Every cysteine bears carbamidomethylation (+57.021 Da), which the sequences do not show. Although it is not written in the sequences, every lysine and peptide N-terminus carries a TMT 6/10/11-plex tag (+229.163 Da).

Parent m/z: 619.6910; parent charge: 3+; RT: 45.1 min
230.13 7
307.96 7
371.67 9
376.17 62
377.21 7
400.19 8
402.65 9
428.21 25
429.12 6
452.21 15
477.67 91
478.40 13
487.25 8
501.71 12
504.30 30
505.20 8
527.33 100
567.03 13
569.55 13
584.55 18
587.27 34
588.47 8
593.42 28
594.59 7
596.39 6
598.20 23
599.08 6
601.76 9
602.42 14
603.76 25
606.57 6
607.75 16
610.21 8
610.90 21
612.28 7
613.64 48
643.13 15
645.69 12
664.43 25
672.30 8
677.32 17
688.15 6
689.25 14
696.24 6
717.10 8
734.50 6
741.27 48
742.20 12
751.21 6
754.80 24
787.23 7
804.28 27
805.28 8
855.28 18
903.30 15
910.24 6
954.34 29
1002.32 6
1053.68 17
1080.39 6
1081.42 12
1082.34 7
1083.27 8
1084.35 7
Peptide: GAGNNVLVVDGQQK, very high, 99%
Mods: only the fixed ones
Error: -0.5 ppm
Matched intensity: 55%
Bond coverage: 7 of 13
Fragment assignments: 376.17 = y1 +K | 504.30 = y2 +Q | 689.25 = y4 +GQ | 804.28 = y5 +D | 402.65 = y5²⁺ | 903.30 = y6 +V | 452.21 = y6²⁺ | 1002.32 = y7 +V | 501.71 = y7²⁺ | 607.75 = y9²⁺ +VL | 643.13 = b5 | 855.28 = b7 +VL | 428.21 = b7²⁺ | 954.34 = b8 +V | 477.67 = b8²⁺ | 527.33 = b9²⁺ +V | 584.55 = b10²⁺ +D | 677.32 = b12²⁺ +GQ | 741.27 = b13²⁺ +Q | 487.25 = y2-NH3 | 672.30 = y4-NH3 | 787.23 = y5-NH3 | 377.21 = y1 iso1 | 505.20 = y2 iso1 | 805.28 = y5 iso1

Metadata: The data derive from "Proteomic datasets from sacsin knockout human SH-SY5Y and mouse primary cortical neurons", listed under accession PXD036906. Sample organism: Mus musculus. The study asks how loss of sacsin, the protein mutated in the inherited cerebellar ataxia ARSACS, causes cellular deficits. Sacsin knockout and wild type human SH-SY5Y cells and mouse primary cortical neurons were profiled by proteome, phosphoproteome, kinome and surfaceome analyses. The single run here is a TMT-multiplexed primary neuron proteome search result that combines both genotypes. Lysates acetone precipitated, reduced, alkylated, trypsin digested, TMT labelled and mixed, high pH reversed-phase fractionated into 24 concatenated fractions; nanoLC C18 on Orbitrap Fusion Lumos in SPS-MS3 mode. Digest: trypsin. Method used for fragmentation: CID. Expect fragment mass errors of up to 0.5 m/z.